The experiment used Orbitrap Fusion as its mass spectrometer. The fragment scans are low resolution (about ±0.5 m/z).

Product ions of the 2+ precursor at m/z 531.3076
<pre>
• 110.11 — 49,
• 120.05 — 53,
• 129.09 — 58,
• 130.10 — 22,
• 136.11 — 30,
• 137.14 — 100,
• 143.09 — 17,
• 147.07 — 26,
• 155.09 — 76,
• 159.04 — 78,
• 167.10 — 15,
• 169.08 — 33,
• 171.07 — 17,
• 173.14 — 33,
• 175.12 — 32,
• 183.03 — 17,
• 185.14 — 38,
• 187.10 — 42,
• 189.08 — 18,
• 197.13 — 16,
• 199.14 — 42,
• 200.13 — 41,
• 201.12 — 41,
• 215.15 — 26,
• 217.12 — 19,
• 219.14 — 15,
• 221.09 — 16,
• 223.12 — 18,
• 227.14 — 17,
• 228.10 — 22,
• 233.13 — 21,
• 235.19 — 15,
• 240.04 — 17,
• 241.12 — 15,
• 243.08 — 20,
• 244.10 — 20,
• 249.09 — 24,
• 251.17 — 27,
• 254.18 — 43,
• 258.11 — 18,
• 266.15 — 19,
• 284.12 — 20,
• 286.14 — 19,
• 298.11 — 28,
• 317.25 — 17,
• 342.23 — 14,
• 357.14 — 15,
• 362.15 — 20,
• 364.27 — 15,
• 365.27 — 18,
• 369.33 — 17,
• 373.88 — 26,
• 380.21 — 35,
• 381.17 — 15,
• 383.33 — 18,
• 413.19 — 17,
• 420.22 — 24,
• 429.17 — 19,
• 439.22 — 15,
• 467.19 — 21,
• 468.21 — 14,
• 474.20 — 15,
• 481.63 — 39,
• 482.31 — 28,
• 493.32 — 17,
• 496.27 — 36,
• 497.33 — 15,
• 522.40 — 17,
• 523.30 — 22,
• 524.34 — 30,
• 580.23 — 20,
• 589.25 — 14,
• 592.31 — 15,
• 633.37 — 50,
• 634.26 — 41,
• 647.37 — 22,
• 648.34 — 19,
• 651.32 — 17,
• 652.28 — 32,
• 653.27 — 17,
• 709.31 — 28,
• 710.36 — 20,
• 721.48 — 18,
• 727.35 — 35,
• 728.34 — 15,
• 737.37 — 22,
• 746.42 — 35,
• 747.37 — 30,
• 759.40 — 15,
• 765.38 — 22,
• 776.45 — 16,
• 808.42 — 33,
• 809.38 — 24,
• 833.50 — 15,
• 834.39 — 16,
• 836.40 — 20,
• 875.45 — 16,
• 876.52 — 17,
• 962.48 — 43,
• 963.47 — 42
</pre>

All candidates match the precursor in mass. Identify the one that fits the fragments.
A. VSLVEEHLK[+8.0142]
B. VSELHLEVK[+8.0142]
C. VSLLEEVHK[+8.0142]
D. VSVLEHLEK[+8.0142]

Best fit: B

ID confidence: high, 99%
Fragment assignments: 110.11 [Imm-H], 137.14 [y1-H2O], 155.09 [y1], 159.04 [a2], 169.08 [b2-H2O], 187.10 [b2], 254.18 [y2], 298.11 [b3-H2O], 317.25 [y5^2+], 373.88 [y6^2+], 383.33 [y3], 429.17 [b4], 496.27 [y4], 497.33 [y4 M+1], 522.40 [prec-H2O^2+], 633.37 [y5], 746.42 [y6], 808.42 [b7], 875.45 [y7], 962.48 [y8]